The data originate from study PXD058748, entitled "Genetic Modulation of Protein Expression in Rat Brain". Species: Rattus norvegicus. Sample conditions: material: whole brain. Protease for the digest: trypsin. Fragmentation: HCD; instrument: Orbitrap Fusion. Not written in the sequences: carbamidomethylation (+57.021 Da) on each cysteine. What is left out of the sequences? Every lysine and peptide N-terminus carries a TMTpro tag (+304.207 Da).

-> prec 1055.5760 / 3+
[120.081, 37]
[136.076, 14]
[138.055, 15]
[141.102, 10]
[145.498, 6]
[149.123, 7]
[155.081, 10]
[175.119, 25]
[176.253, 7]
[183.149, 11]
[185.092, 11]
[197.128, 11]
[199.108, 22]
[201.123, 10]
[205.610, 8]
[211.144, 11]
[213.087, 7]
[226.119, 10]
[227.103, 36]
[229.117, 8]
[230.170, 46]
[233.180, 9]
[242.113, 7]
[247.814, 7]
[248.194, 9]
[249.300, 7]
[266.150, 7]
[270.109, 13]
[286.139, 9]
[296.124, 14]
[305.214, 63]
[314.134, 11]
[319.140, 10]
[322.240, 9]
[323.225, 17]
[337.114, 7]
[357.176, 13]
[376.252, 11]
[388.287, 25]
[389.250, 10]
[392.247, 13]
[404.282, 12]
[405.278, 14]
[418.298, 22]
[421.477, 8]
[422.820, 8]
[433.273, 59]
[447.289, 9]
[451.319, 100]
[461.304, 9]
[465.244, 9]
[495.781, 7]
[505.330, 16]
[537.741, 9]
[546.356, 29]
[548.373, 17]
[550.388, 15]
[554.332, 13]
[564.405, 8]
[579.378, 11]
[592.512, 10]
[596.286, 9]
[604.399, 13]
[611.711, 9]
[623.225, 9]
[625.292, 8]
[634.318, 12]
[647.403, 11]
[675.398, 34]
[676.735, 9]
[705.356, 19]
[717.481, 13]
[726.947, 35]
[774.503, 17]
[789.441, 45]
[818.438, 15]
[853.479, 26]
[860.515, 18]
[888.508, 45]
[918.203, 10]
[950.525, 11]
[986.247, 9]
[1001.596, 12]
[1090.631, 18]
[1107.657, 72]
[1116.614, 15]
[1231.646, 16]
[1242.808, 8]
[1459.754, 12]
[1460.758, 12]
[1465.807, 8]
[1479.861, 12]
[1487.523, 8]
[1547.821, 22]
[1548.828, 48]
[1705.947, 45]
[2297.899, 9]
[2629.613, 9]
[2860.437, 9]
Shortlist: {"QLENVLDDLDPESATLPAGFRQK": "very high"}
Modifications: only the fixed ones | Error: +1.6 ppm | Explained intensity: 45% | Backbone bonds with an ion: 13 of 22 | Order not fixed by the main ion series: L9-D10, P11-E12, S13-L16, P17-R21
Assignments: [(451.319, "y1"), (579.378, "y2"), (1107.657, "y7"), (554.332, "y7^2+"), (1479.861, "y11"), (1705.947, "y13"), (853.479, "y13^2+"), (433.273, "b1"), (546.356, "b2"), (675.398, "b3"), (789.441, "b4"), (888.508, "b5"), (1001.596, "b6"), (1116.614, "b7"), (1231.646, "b8"), (1459.754, "b10"), (1090.631, "y7-NH3"), (405.278, "a1"), (647.403, "a3"), (860.515, "a5"), (226.119, "internal-PAG"), (296.124, "internal-PES-H2O"), (314.134, "internal-PES"), (357.176, "internal-LEN"), (120.081, "Imm-F"), (305.214, "intact tag"), (1460.758, "b10 isotope")]